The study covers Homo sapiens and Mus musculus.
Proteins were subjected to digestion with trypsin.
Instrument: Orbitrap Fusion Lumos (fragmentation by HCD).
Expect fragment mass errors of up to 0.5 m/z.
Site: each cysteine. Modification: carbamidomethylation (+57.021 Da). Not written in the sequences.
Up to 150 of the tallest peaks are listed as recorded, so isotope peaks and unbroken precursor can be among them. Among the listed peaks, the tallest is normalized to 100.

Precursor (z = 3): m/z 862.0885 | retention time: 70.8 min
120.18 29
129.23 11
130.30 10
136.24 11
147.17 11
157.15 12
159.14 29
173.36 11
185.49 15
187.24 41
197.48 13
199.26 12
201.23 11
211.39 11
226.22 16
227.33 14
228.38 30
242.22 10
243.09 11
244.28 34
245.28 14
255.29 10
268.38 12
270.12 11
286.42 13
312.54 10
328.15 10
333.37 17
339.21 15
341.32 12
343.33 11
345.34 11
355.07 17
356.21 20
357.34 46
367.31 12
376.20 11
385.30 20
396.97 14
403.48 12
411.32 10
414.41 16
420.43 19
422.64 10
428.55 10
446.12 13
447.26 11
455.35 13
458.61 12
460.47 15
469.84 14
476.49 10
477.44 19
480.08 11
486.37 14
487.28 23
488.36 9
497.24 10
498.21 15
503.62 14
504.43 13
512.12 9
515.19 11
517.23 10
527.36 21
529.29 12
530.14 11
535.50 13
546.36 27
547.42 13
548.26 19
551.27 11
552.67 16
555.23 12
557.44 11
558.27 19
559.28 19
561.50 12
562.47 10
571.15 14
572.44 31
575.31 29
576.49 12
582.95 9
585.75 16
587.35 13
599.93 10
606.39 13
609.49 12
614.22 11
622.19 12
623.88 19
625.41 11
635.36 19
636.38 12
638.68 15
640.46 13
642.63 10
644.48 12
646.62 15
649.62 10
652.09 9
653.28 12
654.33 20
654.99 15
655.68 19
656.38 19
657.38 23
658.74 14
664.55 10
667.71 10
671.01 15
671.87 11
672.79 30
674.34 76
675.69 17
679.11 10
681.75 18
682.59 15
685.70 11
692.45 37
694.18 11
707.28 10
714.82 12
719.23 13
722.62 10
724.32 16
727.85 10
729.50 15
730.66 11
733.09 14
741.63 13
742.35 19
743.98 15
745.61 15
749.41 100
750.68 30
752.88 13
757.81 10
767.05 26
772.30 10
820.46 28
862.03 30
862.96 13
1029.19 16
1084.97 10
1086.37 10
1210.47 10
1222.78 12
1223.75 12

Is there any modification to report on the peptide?
None to report.

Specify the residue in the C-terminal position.
It is lysine (K).

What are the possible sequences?
* QDLFAVDTQTGSVTSLTAGGSAGSWK (very high, 99%)

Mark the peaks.
y1 147.17 | y2 333.37 | y4 477.44 | y5 548.26 | y6 635.36 | y7 692.45 | y8 749.41 | y9 820.46 | y13 1222.78 | b2 244.28 | b3 357.34 | b5 575.31 | b6 674.34 | immonium F 120.18 | immonium W 159.14 | b5 M+1 576.49

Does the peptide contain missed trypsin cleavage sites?
Count: 0.

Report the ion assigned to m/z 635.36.
The peak at m/z 635.36 is assigned to y6, which represents the last 6 residues (SAGSWK), charge 1+.